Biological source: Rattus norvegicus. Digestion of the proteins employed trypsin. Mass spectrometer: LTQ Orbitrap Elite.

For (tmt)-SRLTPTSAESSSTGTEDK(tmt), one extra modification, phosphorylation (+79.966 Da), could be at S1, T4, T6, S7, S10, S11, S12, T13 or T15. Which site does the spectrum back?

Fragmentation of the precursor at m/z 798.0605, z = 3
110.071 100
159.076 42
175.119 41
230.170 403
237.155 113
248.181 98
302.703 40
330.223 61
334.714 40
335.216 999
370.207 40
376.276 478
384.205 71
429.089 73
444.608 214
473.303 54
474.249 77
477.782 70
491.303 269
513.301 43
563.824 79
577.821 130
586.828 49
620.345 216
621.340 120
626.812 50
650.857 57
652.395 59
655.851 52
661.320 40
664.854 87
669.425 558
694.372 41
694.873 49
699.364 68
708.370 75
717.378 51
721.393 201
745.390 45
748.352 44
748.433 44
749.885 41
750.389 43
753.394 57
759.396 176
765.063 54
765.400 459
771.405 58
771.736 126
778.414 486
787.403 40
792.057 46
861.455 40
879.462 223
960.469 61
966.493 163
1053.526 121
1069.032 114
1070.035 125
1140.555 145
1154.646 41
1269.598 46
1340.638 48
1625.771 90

The site turns out to be T4: (tmt)-SRLT(ph)PTSAESSSTGTEDK(tmt). ion(s): b(4)^2+ at 384.205 and y(14) at 1625.771 | fits: T4 | does not fit: T6. The site that agrees with b(2)^2+ at 237.155 and b(2) at 473.303 is T4 and not S1. The signal assigned to b(4)^2+ at 384.205 and y(14) at 1625.771 is compatible with T4 and not with S7.

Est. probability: 0.98
Marked peaks:
376.276,y(1)
491.303,y(2)
620.345,y(3)
721.393,y(4)
778.414,y(5)
879.462,y(6)
966.493,y(7)
1053.526,y(8)
1140.555,y(9)
1269.598,y(10)
1340.638,y(11)
1625.771,y(14)
473.303,b(2)
237.155,b(2)^2+
384.205,b(4)^2+
626.812,b(9)^2+
861.455,y(6)-H2O
669.425,b(4)-H3PO4
335.216,b(4)-H3PO4^2+
474.249,b(6)-H2O^2+
477.782,b(7)-H3PO4^2+
513.301,b(8)-H3PO4^2+
1154.646,b(9)-H3PO4
577.821,b(9)-H3PO4^2+
621.340,b(10)-H3PO4^2+
661.320,b(10)-H2O^2+
664.854,b(11)-H3PO4^2+
708.370,b(12)-H3PO4^2+
748.352,b(12)-H2O^2+
787.403,b(14)-H3PO4^2+
765.400,precursor-H3PO4^3+
792.057,precursor-H2O^3+
159.076,internal SA
230.170,cleaved tag